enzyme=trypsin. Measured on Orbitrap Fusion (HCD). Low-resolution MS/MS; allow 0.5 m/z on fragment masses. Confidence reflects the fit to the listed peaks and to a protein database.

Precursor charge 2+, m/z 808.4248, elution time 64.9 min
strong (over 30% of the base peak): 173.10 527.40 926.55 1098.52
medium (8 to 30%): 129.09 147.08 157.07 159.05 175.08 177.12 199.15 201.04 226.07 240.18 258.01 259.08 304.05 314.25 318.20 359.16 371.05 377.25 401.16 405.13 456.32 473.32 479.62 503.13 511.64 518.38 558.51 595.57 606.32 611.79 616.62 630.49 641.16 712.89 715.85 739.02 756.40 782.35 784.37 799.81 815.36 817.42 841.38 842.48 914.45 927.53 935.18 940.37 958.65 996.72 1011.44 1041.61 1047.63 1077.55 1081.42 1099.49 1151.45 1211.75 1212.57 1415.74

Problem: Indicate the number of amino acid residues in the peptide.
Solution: 16 amino acid residues.

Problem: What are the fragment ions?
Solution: 175.08 [y1 +R], 359.16 [y3 +AL], 456.32 [y4 +P], 527.40 [y5 +A], 756.40 [y7 +ND], 926.55 [y9 +GI], 1041.61 [y10 +D], 1098.52 [y11 +G], 1211.75 [y12 +L], 606.32 [y12(2+)], 1415.74 [y14 +GF], 201.04 [b2 +TV], 258.01 [b3 +G], 405.13 [b4 +F], 518.38 [b5 +L], 157.07 [y1-H2O], 240.18 [b3-H2O], 173.10 [a2], 377.25 [a4], 927.53 [y9 13C], 1099.49 [y11 13C], 1212.57 [y12 13C]

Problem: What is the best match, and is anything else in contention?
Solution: TVGFLGDGINDAPALR
Conf.: almost certain, 99%
Next best: n/a

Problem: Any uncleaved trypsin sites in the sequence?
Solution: Count: 0.

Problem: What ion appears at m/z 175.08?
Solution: That peak, m/z 175.08, is y1: the last residue (R), charge 1+.

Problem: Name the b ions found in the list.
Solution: b2, b3, b4 and b5.

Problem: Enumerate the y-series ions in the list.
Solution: y1, y3, y4, y5, y7, y9, y10, y11, y12 and y14.